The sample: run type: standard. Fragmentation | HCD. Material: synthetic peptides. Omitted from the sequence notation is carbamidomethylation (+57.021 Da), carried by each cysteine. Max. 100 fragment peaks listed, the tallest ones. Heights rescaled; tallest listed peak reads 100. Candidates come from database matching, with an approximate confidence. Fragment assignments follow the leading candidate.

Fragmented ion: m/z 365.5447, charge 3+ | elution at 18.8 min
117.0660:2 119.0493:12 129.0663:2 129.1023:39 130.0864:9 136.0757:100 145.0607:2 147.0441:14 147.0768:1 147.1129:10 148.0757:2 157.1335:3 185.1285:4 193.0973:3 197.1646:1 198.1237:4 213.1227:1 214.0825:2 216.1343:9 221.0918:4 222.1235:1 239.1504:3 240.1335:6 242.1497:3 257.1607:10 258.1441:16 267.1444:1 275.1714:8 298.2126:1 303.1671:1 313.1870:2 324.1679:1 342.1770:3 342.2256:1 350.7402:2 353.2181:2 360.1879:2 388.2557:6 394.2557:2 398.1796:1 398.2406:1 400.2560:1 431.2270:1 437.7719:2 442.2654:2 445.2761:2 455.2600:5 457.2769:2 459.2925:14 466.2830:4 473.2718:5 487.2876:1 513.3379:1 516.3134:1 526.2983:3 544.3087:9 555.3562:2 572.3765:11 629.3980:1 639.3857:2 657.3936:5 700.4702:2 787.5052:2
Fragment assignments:
y(1)	147.1129
y(2)	275.1714
y(3)	388.2557
y(4)	459.2925
y(5)	572.3765
y(6)	700.4702
y(6)^2	350.7402
y(7)	787.5052
y(7)^2	394.2557
y(8)^2	437.7719
y(9)^2	466.2830
b(2)	221.0918
y(1)-18	129.1023
y(1)-17	130.0864
y(2)-18	257.1607
y(2)-17	258.1441
y(4)-17	442.2654
y(5)-17	555.3562
y(6)-17^2	342.2256
y(9)-18^2	457.2769
a(2)	193.0973
int GS-28	117.0660
int GS	145.0607
int IA-28	157.1335
int IA	185.1285
int SK-18	198.1237
int SK	216.1343
int IQ	242.1497
int IAI	298.2126
int SSK	303.1671
int AIQ	313.1870
int GSSK	360.1879
int SKIA	400.2560
Imm-Y	136.0757
Shortlist:
#1 YGSSKIAIQK (0.99)
Modifications: none
Precursor error: -0.8 ppm
Share of listed intensity explained: 75%
Neutral mass: 1093.612 Da
Residues whose order the peaks leave open: none